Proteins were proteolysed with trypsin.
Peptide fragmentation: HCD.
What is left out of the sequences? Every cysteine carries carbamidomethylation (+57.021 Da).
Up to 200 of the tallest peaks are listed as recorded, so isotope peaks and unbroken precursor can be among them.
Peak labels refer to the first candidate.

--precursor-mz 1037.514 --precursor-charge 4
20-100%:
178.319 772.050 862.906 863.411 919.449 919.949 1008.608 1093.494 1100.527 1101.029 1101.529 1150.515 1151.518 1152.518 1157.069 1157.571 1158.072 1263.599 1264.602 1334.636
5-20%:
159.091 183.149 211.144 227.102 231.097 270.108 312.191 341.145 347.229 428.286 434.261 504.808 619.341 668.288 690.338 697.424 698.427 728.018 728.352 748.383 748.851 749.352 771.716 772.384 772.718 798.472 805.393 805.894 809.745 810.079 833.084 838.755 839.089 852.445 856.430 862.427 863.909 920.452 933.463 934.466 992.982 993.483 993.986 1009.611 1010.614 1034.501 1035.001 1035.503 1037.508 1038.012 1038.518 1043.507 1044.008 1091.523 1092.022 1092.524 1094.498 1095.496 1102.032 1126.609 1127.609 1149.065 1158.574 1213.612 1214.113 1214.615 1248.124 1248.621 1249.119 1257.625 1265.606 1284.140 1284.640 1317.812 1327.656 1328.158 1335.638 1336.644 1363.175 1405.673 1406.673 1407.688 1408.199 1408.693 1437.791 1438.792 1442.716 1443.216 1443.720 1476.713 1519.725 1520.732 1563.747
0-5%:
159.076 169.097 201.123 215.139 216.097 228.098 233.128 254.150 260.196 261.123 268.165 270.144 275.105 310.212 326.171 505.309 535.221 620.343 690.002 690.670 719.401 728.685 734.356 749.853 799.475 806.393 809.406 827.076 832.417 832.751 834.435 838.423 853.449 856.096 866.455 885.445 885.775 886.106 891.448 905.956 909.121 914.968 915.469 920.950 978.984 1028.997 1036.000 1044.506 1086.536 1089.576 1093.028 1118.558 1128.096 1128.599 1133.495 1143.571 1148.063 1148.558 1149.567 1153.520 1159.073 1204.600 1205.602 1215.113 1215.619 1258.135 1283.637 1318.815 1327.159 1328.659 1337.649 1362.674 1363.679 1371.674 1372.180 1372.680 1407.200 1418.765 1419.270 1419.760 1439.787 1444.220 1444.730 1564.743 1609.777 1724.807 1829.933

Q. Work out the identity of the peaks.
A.
* 260.196 = y2 +LK
* 347.229 = y3 +S
* 434.261 = y4 +S
* 619.341 = y6 +GQ
* 748.383 = y7 +E
* 862.427 = y8 +N
* 933.463 = y9 +A
* 1093.494 = y10 +C
* 1150.515 = y11 +G
* 1263.599 = y12 +I
* 1334.636 = y13 +A
* 1405.673 = y14 +A
* 1476.713 = y15 +A
* 1563.747 = y16 +S
* 201.123 = b2 +IS
* 866.455 = b8
* 748.851 = b13^2+
* 1609.777 = b14 +I
* 805.393 = b14^2+
* 1724.807 = b15 +D
* 862.906 = b15^2+
* 919.449 = b16^2+ +L
* 992.982 = b17^2+ +F
* 1043.507 = b18^2+ +T
* 1100.527 = b19^2+ +N
* 1157.069 = b20^2+ +L
* 771.716 = b20^3+
* 1213.612 = b21^2+ +L
* 809.406 = b21^3+
* 838.423 = b22^3+ +S
* 1371.674 = b25^2+ +ASA
* 1407.200 = b26^2+ +A
* 1442.716 = b27^2+ +A
* 1133.495 = y11-17
* 254.150 = b3-18
* 1034.501 = b18-18^2+
* 1091.523 = b19-18^2+
* 1148.063 = b20-18^2+
* 1248.124 = b22-18^2+
* 1283.637 = b23-18^2+
* 1327.159 = b24-18^2+
* 1362.674 = b25-18^2+
* 1037.508 = parent^4+
* 159.076 = int. SA
* 216.097 = int. TN
* 620.343 = y6 iso1
* 749.352 = b13^2+ iso1
* 749.853 = b13^2+ iso2
* 772.050 = b20^3+ iso1
* 772.384 = b20^3+ iso2
* 772.718 = b20^3+ iso3
* 805.894 = b14^2+ iso1
* 806.393 = b14^2+ iso2
* 809.745 = b21^3+ iso1
* 810.079 = b21^3+ iso2
* 838.755 = b22^3+ iso1
* 839.089 = b22^3+ iso2
* 863.411 = b15^2+ iso1
* 863.909 = b15^2+ iso2
* 919.949 = b16^2+ iso1
* 920.452 = b16^2+ iso2
* 920.950 = b16^2+ iso3
* 934.466 = y9 iso1
* 993.483 = b17^2+ iso1
* 993.986 = b17^2+ iso2
* 1035.001 = b18-18^2+ iso1
* 1035.503 = b18-18^2+ iso2
* 1036.000 = b18-18^2+ iso3
* 1044.008 = b18^2+ iso1
* 1044.506 = b18^2+ iso2
* 1092.022 = b19-18^2+ iso1
* 1092.524 = b19-18^2+ iso2
* 1093.028 = b19-18^2+ iso3
* 1094.498 = y10 iso1
* 1095.496 = y10 iso2
* 1101.029 = b19^2+ iso1
* 1101.529 = b19^2+ iso2
* 1102.032 = b19^2+ iso3
* 1148.558 = b20-18^2+ iso1
* 1149.065 = b20-18^2+ iso2
* 1149.567 = b20-18^2+ iso3
* 1151.518 = y11 iso1
* 1152.518 = y11 iso2
* 1153.520 = y11 iso3
* 1157.571 = b20^2+ iso1
* 1158.072 = b20^2+ iso2
* 1158.574 = b20^2+ iso3
* 1214.113 = b21^2+ iso1
* 1214.615 = b21^2+ iso2
* 1215.113 = b21^2+ iso3
* 1248.621 = b22-18^2+ iso1
* 1249.119 = b22-18^2+ iso2
* 1264.602 = y12 iso1
* 1265.606 = y12 iso2
* 1284.140 = b23-18^2+ iso1
* 1284.640 = b23-18^2+ iso2
* 1327.656 = b24-18^2+ iso1
* 1328.158 = b24-18^2+ iso2
* 1328.659 = b24-18^2+ iso3
* 1335.638 = y13 iso1
* 1336.644 = y13 iso2
* 1337.649 = y13 iso3
* 1363.175 = b25-18^2+ iso1
* 1363.679 = b25-18^2+ iso2
* 1372.180 = b25^2+ iso1
* 1372.680 = b25^2+ iso2
* 1406.673 = y14 iso1
* 1407.688 = y14 iso2
* 1408.693 = y14 iso3
* 1443.216 = b27^2+ iso1
* 1443.720 = b27^2+ iso2
* 1444.220 = b27^2+ iso3
* 1564.743 = y16 iso1

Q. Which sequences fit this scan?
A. ISAVMQHVHSNYEIDLFTNLLSASAAAIGCANEGQSSLK (0.99)

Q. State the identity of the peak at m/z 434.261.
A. Ion: y4. m/z: 434.261. Corresponds to the last 4 residues (SSLK), charge 1+.

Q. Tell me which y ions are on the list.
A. y2, y3, y4, y6, y7, y8, y9, y10, y11, y12, y13, y14, y15 and y16.